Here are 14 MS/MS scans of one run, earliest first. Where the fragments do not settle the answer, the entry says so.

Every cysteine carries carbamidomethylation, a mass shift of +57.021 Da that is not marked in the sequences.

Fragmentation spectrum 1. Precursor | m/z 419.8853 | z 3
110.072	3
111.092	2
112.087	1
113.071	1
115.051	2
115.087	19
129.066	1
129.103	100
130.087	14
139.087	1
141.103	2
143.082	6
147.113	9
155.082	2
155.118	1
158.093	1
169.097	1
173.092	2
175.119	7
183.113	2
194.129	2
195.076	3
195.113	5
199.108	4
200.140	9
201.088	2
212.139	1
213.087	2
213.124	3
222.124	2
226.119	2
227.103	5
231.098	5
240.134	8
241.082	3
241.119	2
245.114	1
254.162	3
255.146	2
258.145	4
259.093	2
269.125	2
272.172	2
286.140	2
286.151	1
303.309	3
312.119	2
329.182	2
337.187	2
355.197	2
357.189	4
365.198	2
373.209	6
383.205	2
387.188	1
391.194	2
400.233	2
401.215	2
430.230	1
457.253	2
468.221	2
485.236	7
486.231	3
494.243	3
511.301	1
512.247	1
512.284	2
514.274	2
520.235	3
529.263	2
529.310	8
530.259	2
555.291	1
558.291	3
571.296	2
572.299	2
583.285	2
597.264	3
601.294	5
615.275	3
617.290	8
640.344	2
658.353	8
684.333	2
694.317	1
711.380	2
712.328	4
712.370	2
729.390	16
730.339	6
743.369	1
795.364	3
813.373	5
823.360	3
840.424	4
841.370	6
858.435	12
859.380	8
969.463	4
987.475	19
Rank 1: AAKEEAERPEK, 90%
Mods: none
Order not fixed by the main ion series: P9-E10
Ions assigned: Imm-R-17 (112.09); a2 (115.09); y1-18 (129.10); y1-17 (130.09); b2 (143.08); y1 (147.11); y2-18 (258.15); int(AKE) (329.18); y3-18 (355.20); int(AER) (357.19); y6(2+) (365.20); y3 (373.21); int(ERP) (383.21); int(KEE) (387.19); y8-18(2+) (485.24); int(EAER) (486.23); y8(2+) (494.24); y4-18 (511.30); int(ERPE) (512.25); y4-17 (512.28); b5 (529.26); y4 (529.31); y9(2+) (558.29); y5-18 (640.34); y5 (658.35); y6-18 (711.38); y6-17 (712.37); y6 (729.39); y7-18 (840.42); y7 (858.44); y8-18 (969.46); y8 (987.48)

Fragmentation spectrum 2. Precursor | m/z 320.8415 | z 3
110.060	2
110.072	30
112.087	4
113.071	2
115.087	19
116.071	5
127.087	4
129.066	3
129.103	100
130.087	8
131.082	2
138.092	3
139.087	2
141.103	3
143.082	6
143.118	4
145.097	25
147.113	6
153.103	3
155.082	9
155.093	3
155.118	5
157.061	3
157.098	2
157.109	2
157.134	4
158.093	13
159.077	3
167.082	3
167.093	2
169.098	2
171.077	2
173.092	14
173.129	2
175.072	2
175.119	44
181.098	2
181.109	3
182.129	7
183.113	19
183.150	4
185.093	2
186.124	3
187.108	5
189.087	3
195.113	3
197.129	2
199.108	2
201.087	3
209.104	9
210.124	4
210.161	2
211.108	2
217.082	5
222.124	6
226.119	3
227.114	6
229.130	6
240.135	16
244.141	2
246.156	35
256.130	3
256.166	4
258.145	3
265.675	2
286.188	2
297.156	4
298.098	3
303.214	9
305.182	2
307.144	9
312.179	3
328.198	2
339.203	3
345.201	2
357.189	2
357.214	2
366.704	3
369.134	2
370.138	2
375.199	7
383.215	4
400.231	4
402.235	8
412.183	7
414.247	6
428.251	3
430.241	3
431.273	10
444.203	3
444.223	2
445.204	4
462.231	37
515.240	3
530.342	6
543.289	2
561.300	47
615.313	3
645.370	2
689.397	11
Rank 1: AAEKVSEAR, 99%
Mods: none
Order not fixed by the main ion series: none
Ions assigned: Imm-R-17 (112.09); a2 (115.09); b2 (143.08); y1-18 (157.11); y1-17 (158.09); y1 (175.12); y2-17 (229.13); y2 (246.16); int(EKV-18) (339.20); y6(2+) (345.20); y3-18 (357.19); int(EKV) (357.21); y3 (375.20); int(AEKV) (428.25); y4-18 (444.22); y4-17 (445.20); y4 (462.23); y5-18 (543.29); y5 (561.30); y6 (689.40)

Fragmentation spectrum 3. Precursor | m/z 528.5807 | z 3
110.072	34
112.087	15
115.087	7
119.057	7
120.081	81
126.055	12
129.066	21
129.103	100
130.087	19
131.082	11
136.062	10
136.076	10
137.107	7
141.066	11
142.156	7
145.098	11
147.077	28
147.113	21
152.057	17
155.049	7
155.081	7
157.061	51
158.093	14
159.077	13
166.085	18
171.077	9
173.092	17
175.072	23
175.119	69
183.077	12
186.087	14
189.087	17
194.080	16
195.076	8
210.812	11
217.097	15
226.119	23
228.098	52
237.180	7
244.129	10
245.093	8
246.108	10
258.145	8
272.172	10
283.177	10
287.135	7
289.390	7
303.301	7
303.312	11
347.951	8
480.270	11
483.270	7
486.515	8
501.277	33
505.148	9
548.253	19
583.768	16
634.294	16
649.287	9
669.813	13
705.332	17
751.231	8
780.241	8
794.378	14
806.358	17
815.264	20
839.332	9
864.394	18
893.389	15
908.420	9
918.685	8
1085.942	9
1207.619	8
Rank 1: SSAATANASSASCSRR, 90%
Mods: only the fixed ones
Order not fixed by the main ion series: N7-R15
Ions assigned: Imm-R-17 (112.09); a2 (147.08); b2-18 (157.06); y1-17 (158.09); b2 (175.07); y1 (175.12); int(AAT-18) (226.12); b3-18 (228.10); int(AAT) (244.13); b3 (246.11); int(TAN) (287.14); y10(2+) (548.25); y11(2+) (583.77); y12(2+) (634.29); y13(2+) (669.81); y14(2+) (705.33); y7-17 (806.36); y8-17 (893.39)

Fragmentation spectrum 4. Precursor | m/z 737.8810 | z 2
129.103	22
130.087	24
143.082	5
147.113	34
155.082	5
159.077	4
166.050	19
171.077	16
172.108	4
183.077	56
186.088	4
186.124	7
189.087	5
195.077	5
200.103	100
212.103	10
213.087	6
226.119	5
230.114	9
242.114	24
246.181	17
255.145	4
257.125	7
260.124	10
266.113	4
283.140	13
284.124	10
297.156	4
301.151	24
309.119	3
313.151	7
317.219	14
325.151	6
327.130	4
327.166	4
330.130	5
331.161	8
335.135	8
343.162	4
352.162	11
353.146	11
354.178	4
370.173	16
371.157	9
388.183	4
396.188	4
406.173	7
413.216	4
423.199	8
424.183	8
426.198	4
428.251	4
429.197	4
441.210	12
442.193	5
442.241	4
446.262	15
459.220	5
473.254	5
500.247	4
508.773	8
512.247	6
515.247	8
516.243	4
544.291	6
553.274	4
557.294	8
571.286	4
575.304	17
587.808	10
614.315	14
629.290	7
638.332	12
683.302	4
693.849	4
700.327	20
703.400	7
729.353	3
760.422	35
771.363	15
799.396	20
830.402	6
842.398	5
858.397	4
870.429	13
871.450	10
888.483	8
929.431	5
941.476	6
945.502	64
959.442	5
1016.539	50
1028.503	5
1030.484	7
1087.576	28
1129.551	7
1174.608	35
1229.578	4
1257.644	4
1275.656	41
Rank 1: AQTSAAGQGKEEAVK, 99%
Mods: none
Order not fixed by the main ion series: A1-Q2
Ions assigned: y1-18 (129.10); y1-17 (130.09); int(AA) (143.08); y1 (147.11); int(SA) (159.08); int(TS-18) (171.08); a2 (172.11); b2-17 (183.08); int(GQ) (186.09); int(GK) (186.12); int(TS) (189.09); b2 (200.10); int(QT-18) (212.10); int(QT) (230.11); int(TSA-18) (242.11); y2 (246.18); int(AGQ) (257.13); int(TSA) (260.12); b3-18 (283.14); b3-17 (284.12); b3 (301.15); y3 (317.22); int(EEA) (330.13); int(TSAA) (331.16); b4-18 (370.17); b4-17 (371.16); b4 (388.18); y4-18 (428.25); int(EEAV) (429.20); b5-18 (441.21); b5-17 (442.19); y4 (446.26); b5 (459.22); y9(2+) (473.25); y10(2+) (508.77); b6-18 (512.25); b11(2+) (515.25); y11(2+) (544.29); y5-18 (557.29); y5 (575.30); y12(2+) (587.81); y13(2+) (638.33); y14-17(2+) (693.85); y6 (703.40); y7 (760.42); y8-17 (871.45); y8 (888.48); y9 (945.50); y10 (1016.54); y11 (1087.58); y12 (1174.61); b13 (1229.58); y13-18 (1257.64); y13 (1275.66)

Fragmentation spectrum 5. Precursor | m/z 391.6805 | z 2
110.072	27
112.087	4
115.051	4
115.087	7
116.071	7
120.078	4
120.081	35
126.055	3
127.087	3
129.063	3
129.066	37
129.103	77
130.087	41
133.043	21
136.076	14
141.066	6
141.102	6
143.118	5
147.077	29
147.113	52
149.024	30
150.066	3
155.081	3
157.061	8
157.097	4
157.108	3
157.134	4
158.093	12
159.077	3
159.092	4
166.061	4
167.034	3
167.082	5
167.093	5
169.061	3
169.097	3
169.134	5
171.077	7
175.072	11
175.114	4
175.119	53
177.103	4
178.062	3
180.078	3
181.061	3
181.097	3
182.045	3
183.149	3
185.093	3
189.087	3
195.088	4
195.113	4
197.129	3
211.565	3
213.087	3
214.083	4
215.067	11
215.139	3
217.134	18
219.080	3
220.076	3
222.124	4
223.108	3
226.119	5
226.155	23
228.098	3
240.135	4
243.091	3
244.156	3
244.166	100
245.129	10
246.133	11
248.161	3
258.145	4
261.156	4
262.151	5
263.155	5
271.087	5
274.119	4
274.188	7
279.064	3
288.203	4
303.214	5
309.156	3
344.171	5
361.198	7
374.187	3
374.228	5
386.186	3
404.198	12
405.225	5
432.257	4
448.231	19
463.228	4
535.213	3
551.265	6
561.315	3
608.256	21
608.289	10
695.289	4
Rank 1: SSGFCPK, 95%
Mods: only the fixed ones
Order not fixed by the main ion series: none
Ions assigned: Imm-F (120.08); y1-18 (129.10); y1-17 (130.09); Imm-C(cam) (133.04); a2 (147.08); y1 (147.11); b2-18 (157.06); b2 (175.07); b3-18 (214.08); y2-18 (226.16); y2 (244.17); y3-18 (386.19); y3 (404.20); y4 (551.27); y5 (608.29)

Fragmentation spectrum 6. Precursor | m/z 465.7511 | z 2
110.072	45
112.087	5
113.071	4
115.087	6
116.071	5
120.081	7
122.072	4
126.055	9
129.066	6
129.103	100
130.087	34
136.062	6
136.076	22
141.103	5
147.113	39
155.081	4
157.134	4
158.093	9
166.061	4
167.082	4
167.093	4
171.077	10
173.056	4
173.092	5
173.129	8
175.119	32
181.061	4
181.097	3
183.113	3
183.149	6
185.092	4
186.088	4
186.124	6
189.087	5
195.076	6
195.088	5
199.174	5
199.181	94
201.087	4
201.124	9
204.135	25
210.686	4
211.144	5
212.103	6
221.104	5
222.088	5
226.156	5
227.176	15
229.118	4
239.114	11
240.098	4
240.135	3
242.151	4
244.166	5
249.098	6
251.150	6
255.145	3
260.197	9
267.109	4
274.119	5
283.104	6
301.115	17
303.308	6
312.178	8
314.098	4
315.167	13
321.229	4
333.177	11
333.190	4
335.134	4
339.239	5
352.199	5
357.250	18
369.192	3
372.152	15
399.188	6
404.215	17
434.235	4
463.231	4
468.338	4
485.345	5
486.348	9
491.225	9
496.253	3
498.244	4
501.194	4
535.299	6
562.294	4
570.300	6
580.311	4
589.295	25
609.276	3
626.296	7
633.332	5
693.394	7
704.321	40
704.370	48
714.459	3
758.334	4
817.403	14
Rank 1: LLDGQAEGK, 99%
Mods: none
Order not fixed by the main ion series: G4-Q5
Ions assigned: y1-18 (129.10); y1-17 (130.09); y1 (147.11); y2-18 (186.12); a2 (199.18); y2 (204.14); b2 (227.18); int(DGQ) (301.12); y3-18 (315.17); y3 (333.18); int(DGQA) (372.15); y4 (404.22); b6-18 (580.31); y6 (589.30); y7 (704.32); y8 (817.40)
Further peaks fit a co-eluting peptide: LIAAQTGTR, charge 2, m/z 465.77; its peaks: y1 (175.12); y3 (333.19); y4 (434.24); y5 (562.29); y6 (633.33); y7 (704.37)

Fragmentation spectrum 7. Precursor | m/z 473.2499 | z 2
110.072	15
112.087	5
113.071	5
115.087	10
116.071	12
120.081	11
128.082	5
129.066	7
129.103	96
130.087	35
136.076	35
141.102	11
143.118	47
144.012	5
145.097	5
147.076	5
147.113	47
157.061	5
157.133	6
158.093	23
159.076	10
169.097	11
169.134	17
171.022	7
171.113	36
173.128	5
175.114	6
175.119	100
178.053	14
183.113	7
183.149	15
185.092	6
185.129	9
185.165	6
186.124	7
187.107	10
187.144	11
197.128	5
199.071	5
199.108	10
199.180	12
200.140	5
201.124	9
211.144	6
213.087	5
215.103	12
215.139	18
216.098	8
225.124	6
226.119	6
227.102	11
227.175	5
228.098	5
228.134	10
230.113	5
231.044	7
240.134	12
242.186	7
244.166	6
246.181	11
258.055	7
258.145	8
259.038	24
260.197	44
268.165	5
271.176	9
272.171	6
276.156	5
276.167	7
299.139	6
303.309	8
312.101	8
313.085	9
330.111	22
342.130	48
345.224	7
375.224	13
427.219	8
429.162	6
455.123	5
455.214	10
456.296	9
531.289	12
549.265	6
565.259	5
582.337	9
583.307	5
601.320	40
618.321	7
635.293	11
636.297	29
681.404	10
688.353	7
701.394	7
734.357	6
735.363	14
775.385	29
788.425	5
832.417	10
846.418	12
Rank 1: VASSPEDLK, 99%
Mods: none
Order not fixed by the main ion series: P5-E6
Ions assigned: y1-18 (129.10); y1-17 (130.09); a2 (143.12); y1 (147.11); b2 (171.11); b3-18 (240.13); y2-18 (242.19); b3 (258.15); y2 (260.20); int(PED) (342.13); y3 (375.22); int(SPED) (429.16); int(PEDL) (455.21); y5-18 (583.31); y5 (601.32); y6 (688.35); y7 (775.39); y8 (846.42)

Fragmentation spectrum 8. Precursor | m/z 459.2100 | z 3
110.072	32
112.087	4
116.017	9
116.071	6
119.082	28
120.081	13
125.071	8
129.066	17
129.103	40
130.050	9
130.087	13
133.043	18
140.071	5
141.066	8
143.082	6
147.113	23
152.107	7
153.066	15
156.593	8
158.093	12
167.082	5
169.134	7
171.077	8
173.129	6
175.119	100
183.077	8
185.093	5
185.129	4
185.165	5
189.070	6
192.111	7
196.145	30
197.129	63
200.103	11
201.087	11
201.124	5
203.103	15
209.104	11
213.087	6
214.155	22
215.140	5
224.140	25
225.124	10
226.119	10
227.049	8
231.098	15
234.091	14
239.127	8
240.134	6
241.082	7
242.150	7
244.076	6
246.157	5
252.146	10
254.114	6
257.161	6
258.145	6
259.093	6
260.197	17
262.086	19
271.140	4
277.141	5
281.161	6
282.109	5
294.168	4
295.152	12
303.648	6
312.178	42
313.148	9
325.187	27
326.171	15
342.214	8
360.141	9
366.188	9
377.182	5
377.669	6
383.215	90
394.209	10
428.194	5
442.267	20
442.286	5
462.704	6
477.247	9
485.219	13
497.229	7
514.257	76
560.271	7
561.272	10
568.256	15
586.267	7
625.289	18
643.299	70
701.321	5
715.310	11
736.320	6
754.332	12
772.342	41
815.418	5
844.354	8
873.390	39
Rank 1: QLTCTEEMAHR, 99%
Mods: only the fixed ones
Order not fixed by the main ion series: Q1-L2, T3-C4
Ions assigned: Imm-H (110.07); Imm-R-17 (112.09); Imm-C(cam) (133.04); y2(2+) (156.59); y1-17 (158.09); y1 (175.12); y3(2+) (192.11); int(LT-18) (197.13); int(TE-28) (203.10); int(AH) (209.10); int(TE-18) (213.09); a2 (214.16); int(LT) (215.14); b2-18 (224.14); b2-17 (225.12); int(TE) (231.10); int(TC-28) (234.09); int(EE-18) (241.08); b2 (242.15); int(TC-18) (244.08); int(EE) (259.09); int(TC) (262.09); y2-18 (294.17); y2-17 (295.15); y2 (312.18); y5-18(2+) (313.15); b3-18 (325.19); b3-17 (326.17); int(TEE) (360.14); y3-17 (366.19); y6-18(2+) (377.67); y3 (383.22); y7-18(2+) (428.19); b4-18 (485.22); y4-17 (497.23); y4 (514.26); b5-18 (586.27); y5-18 (625.29); y5 (643.30); b6-18 (715.31); y6-18 (754.33); y6 (772.34); b7-18 (844.35); y7 (873.39)

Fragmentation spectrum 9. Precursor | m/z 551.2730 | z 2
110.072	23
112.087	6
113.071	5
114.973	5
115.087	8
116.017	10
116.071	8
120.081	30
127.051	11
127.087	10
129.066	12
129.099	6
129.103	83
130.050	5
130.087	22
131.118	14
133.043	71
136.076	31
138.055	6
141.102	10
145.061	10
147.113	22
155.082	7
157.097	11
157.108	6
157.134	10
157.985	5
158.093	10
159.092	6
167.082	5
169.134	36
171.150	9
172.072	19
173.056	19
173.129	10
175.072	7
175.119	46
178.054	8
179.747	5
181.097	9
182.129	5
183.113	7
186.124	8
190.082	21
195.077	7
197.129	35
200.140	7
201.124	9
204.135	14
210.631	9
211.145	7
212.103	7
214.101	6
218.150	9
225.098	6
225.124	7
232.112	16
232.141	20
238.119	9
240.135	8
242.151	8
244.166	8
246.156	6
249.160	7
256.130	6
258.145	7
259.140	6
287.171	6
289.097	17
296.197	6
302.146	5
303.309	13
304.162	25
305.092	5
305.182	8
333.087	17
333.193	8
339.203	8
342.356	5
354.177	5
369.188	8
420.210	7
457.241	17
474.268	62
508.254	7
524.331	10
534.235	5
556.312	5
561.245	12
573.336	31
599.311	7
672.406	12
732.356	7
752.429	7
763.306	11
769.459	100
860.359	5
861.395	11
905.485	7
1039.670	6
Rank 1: DGCPVVPTTR, 99%
Mods: only the fixed ones
Order not fixed by the main ion series: D1-G2, P7-T9
Ions assigned: Imm-R-17 (112.09); Imm-C(cam) (133.04); a2 (145.06); y1-18 (157.11); y1-17 (158.09); b2 (173.06); y1 (175.12); y2-17 (259.14); y5(2+) (287.17); int(PVV) (296.20); a3 (305.09); b3 (333.09); y4-17 (457.24); y4 (474.27); y5-17 (556.31); y5 (573.34); y6 (672.41); y7-17 (752.43); y7 (769.46)

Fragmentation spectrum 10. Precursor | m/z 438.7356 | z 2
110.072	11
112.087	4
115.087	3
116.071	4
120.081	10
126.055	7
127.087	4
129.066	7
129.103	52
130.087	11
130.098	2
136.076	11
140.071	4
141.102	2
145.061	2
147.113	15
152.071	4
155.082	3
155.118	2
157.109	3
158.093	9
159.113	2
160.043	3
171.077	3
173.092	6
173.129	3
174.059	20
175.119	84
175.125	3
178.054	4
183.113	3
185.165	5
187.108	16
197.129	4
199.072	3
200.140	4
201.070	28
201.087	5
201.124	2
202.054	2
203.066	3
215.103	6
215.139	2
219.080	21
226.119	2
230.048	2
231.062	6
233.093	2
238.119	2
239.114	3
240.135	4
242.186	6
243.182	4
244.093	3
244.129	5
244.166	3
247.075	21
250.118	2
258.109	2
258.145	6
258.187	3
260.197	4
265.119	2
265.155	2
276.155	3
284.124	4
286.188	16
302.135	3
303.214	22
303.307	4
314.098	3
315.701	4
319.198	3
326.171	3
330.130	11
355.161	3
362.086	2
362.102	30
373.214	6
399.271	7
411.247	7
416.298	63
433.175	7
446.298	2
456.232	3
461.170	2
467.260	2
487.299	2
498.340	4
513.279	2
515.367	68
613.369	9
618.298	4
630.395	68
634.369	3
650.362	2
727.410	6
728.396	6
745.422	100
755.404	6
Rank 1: MDDLKVR, 55%; MDDLVKR, 10%; anything else, 35%
The peaks leave doubt about the order of one residue pair.
Ions assigned under the best match: Imm-R-17 (112.09); y1-18 (157.11); y1-17 (158.09); y1 (175.12); int(DD-28) (203.07); a2 (219.08); int(DD) (231.06); int(LK) (242.19); b2 (247.08); y4(2+) (258.19); y5(2+) (315.70); b3 (362.10); y6(2+) (373.21); y4-17 (498.34); y4 (515.37); y5-17 (613.37); y5 (630.40); y6-18 (727.41); y6-17 (728.40); y6 (745.42)

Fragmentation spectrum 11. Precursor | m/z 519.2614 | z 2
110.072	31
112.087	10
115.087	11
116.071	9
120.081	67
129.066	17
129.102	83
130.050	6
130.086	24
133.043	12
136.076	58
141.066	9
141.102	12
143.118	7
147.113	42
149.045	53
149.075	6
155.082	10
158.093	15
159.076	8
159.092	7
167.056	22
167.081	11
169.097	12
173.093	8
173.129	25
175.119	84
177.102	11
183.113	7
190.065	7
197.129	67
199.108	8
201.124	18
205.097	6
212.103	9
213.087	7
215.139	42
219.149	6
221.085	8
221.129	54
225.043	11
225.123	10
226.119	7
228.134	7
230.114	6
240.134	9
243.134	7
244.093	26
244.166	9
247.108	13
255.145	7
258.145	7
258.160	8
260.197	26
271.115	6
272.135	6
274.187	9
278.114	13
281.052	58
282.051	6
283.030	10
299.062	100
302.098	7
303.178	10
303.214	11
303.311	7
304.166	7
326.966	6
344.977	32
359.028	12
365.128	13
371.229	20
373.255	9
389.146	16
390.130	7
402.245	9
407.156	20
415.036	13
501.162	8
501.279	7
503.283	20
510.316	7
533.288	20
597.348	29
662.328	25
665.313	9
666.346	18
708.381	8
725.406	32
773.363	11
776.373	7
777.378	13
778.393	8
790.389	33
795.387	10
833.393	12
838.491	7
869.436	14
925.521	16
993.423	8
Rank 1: ELEYNEIK, 99%
Mods: none
Order not fixed by the main ion series: E1-L2, N5-E6
Ions assigned: y1-18 (129.10); y1-17 (130.09); Imm-Y (136.08); y1 (147.11); a2 (215.14); b2-18 (225.12); b2 (243.13); y2 (260.20); y3-18 (371.23); y4 (503.28); y5 (666.35); y6-18 (777.38); y6 (795.39)

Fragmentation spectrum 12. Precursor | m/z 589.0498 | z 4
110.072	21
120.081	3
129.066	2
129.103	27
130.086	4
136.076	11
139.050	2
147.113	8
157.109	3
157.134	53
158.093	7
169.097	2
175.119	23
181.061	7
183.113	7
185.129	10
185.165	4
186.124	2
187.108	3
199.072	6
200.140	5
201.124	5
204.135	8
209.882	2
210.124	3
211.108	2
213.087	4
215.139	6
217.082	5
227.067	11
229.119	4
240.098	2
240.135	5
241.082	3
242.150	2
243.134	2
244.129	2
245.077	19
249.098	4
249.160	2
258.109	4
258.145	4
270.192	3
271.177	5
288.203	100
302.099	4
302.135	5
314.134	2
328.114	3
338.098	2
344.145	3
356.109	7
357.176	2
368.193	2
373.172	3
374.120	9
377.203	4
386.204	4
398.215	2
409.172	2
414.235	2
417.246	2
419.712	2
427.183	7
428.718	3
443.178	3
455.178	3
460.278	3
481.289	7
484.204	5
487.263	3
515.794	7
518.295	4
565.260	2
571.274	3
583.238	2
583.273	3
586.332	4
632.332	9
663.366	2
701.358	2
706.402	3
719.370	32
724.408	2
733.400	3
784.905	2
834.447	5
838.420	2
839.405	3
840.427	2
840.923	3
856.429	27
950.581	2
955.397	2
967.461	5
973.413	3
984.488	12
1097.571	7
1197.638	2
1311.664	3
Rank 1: ALEDEVQEKDVLQHSNTELR, 99%
Mods: none
Order not fixed by the main ion series: A1-L2, E3-Q7, E8-K9, D10-V11
Ions assigned: Imm-H (110.07); y1-18 (157.11); a2 (157.13); y1-17 (158.09); y1 (175.12); b2 (185.13); int(EV-28) (201.12); int(EV-18) (211.11); int(LE-28) (215.14); int(ED-28) (217.08); int(ED-18) (227.07); int(EV) (229.12); int(QE-18) (240.10); int(EK-18) (240.14); int(LQ) (242.15); int(LE) (243.13); int(KD) (244.13); int(ED) (245.08); int(QE) (258.11); int(EK) (258.15); y2-18 (270.19); y2-17 (271.18); y2 (288.20); int(DEV) (344.15); int(EDE-18) (356.11); int(EVQ) (357.18); int(QEK-18) (368.19); int(EKD) (373.17); int(EDE) (374.12); int(QEK) (386.20); y3 (417.25); y7-18(2+) (419.71); y7(2+) (428.72); y4 (518.30); y5 (632.33); y6-18 (701.36); y6 (719.37); y13(2+) (784.91); y7-18 (838.42); y7-17 (839.41); y14-17(2+) (840.43); y14-17(2+)+i (840.92); y7 (856.43); y8-17 (967.46); y8 (984.49); y9 (1097.57); y11 (1311.66)

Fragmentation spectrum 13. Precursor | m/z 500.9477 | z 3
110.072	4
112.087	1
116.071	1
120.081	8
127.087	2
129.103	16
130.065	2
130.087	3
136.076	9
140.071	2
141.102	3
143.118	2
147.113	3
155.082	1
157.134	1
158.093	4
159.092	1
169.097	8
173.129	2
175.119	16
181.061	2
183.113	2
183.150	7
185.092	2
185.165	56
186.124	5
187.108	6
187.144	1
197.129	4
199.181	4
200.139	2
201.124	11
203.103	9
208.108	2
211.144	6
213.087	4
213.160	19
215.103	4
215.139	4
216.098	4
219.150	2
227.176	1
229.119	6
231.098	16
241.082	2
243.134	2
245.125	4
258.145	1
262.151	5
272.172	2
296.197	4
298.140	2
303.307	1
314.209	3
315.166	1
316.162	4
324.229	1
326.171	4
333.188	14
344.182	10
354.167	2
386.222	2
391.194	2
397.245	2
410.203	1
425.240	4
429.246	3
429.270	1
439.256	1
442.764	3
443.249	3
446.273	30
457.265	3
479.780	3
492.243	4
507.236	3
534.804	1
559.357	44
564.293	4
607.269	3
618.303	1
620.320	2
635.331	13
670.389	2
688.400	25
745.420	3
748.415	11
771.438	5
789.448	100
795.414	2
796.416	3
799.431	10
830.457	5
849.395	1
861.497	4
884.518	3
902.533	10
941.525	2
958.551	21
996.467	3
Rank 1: VDLSQPLIATCRK, 90%
Mods: only the fixed ones
Order not fixed by the main ion series: V1-D2, L3-Q5, T10-R12
Ions assigned: Imm-R-17 (112.09); y1-18 (129.10); y1-17 (130.09); y1 (147.11); a2 (187.11); b2 (215.10); y8(2+) (479.78); y9-18(2+) (534.80); y4 (564.29); y5-17 (618.30); y5 (635.33); y6 (748.42); y7 (861.50); y8-17 (941.53); y8 (958.55)
Further peaks fit a co-eluting peptide: VLTEIIASR, charge 2, m/z 501.31; its peaks: y1 (175.12); b2 (213.16); y2 (262.15); b3 (314.21); y3 (333.19); b4 (443.25); y4 (446.27); y5 (559.36); y6 (688.40); y7 (789.45); y8 (902.53)

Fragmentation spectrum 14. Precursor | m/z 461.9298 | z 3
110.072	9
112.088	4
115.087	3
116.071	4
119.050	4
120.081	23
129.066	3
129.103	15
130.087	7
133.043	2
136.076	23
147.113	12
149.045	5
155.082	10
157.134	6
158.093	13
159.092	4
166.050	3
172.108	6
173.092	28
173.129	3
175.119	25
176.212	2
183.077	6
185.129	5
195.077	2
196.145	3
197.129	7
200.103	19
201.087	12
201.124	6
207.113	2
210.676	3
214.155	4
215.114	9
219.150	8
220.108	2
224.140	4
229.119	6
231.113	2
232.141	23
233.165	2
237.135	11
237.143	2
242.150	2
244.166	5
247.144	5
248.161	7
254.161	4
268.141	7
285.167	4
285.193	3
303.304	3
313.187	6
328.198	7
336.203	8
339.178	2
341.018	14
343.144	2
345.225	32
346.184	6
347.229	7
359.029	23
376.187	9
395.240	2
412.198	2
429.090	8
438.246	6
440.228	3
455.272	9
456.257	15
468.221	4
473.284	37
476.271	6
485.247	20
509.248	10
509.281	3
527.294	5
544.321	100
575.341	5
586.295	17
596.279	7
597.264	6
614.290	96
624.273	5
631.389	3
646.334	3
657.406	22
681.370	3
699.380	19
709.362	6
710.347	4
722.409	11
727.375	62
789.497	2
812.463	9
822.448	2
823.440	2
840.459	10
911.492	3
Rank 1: QRAEELLAQLGR, 99%
Mods: none
Order not fixed by the main ion series: Q1-R2, A3-E4
Ions assigned: Imm-R-17 (112.09); int(LA-28) (157.13); y1-17 (158.09); int(AQ-28) (172.11); int(AE-28) (173.09); y1 (175.12); int(AE-18) (183.08); int(LA) (185.13); int(AQ) (200.10); int(AE) (201.09); int(QL-28) (214.16); y2-17 (215.11); y2 (232.14); y4(2+) (237.14); int(QL) (242.15); b2-17 (268.14); b2 (285.17); int(LAQ) (313.19); y3-17 (328.20); b3-17 (339.18); y3 (345.23); y4-18 (455.27); b4-17 (468.22); y4 (473.28); b4 (485.25); y5-17 (527.29); y5 (544.32); a5 (586.30); b5-18 (596.28); b5-17 (597.26); b5 (614.29); y6 (657.41); a6 (699.38); b6-18 (709.36); b6-17 (710.35); b6 (727.38); a7 (812.46); b7-18 (822.45); b7 (840.46); b8 (911.49)

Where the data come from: The sample was sourced from Mus musculus. Recorded for this sample: strain: C57BL/6J; material: isolated lung alveolar type 2 cells; genotype: wild type (WT/CreERT). Cleaved with trypsin. Note that the data were acquired on Q Exactive HF with HCD fragmentation.